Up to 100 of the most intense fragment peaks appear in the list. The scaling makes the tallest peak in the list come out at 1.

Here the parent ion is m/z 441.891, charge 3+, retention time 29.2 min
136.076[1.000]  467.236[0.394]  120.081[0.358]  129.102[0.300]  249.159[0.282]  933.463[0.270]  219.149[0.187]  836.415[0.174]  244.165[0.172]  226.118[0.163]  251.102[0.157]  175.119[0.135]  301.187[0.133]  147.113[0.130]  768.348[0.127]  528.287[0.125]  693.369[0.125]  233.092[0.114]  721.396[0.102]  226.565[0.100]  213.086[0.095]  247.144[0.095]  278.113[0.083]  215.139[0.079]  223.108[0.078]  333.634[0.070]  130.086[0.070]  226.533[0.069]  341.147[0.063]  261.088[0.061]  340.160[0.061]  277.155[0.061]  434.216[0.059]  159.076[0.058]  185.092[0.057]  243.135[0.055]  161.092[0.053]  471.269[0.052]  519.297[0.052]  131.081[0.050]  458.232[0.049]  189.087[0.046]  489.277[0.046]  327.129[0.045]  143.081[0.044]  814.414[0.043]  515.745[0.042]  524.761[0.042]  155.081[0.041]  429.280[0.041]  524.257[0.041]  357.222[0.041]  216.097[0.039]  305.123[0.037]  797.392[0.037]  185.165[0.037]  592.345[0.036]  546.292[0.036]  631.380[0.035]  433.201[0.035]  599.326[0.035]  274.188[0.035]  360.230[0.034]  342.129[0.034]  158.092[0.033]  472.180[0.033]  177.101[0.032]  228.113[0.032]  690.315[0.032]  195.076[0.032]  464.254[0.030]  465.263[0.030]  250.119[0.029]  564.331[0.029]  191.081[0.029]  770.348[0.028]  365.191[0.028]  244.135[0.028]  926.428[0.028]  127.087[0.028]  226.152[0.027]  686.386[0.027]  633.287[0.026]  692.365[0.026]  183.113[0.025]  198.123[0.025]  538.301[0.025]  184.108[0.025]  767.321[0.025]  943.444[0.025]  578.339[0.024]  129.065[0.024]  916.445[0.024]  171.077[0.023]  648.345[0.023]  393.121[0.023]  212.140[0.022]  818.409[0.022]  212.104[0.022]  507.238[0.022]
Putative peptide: LYNPDEYKGPK (prob. 99%)
PTMs: none | Chemical formula: C61H90N14O19 | Calculated mass: 1322.6507 Da | Bond coverage: 8 of 10 | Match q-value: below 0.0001 | From protein: Aspartate 1-decarboxylase (panD, H9UDJ1) | Position in protein: 92-102 | Species: Fervidobacterium pennivorans | Observed mass: 1322.651 Da | Specificity: one end was not made by the enzyme | Stretches of unproven order: L1-Y2, D5-E6
Interpreted peaks:
147.113	y1
244.165	y2
301.187	y3
429.280	y4
592.345	y5
836.415	y7
933.463	y8
467.236	y8^2
524.257	y9^2
277.155	b2
129.102	y1-H2O
130.086	y1-NH3
818.409	y7-H2O
916.445	y8-NH3
458.232	y8-H2O^2
515.745	y9-NH3^2
249.159	a2
327.129	NPD internal
342.129	PDE internal
633.287	PDEYK internal
136.076	imm Y
524.761	y9^2 iso1

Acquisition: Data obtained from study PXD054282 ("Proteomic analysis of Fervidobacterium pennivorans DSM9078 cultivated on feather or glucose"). The biological source of the sample is Fervidobacterium pennivorans DSM 9078. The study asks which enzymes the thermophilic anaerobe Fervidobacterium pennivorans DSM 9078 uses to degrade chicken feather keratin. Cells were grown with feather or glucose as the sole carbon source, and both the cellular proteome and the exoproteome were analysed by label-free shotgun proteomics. Experimental condition: strain: DSM 9078; genome: CP003260. Proteolysis: trypsin. Instrument: Orbitrap Exploris 480.